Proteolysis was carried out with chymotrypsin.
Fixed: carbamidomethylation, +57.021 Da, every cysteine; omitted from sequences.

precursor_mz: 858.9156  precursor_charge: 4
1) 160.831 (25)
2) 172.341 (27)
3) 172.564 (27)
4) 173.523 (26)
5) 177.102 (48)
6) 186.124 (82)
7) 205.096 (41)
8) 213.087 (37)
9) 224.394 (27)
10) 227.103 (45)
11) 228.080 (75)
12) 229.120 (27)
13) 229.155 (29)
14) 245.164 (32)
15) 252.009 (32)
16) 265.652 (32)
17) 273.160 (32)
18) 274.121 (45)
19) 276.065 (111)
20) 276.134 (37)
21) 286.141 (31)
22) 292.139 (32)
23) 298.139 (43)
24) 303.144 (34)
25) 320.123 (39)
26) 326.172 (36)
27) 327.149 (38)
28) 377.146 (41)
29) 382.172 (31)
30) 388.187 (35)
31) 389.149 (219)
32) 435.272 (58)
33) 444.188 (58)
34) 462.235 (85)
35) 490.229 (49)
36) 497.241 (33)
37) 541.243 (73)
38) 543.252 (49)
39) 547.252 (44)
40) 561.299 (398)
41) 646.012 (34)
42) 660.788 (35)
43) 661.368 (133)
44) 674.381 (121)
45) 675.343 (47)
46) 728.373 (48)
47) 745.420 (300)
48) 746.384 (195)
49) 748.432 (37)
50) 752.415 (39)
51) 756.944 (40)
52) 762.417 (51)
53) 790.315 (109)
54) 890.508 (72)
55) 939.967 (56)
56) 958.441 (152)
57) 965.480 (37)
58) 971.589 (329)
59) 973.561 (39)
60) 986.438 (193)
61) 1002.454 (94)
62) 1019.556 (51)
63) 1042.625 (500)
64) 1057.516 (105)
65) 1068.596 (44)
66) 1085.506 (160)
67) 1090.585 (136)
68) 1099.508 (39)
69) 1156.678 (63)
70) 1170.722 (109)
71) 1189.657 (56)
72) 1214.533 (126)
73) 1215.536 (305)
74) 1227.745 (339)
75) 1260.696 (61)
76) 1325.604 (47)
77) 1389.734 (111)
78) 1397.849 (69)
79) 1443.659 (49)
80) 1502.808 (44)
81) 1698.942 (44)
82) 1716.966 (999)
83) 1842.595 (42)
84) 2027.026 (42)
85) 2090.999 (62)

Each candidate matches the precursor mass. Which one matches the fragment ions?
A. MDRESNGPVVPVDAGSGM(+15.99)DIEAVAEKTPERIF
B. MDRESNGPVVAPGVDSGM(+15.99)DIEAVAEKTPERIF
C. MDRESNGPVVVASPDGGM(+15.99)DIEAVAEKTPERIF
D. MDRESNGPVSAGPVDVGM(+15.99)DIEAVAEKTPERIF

Choice C, MDRESNGPVVVASPDGGM(+15.99)DIEAVAEKTPERIF. Ion matches (b and y): 15 for A, 15 for B, 17 for C and 13 for D.

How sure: 99%
Assigned peaks: y3 435.272; y5 661.368; y6 762.417; y7 890.508; y8 1019.556; y9 1090.585; y10 1189.657; y11 1260.696; y12 1389.734; y13 1502.808; y17 2+ 939.967; y19 2090.999; b7 790.315; b8 2+ 444.188; b9 986.438; b10 1085.506; b10 2+ 543.252; b13-NH3 1325.604; a9 958.441; a10 1057.516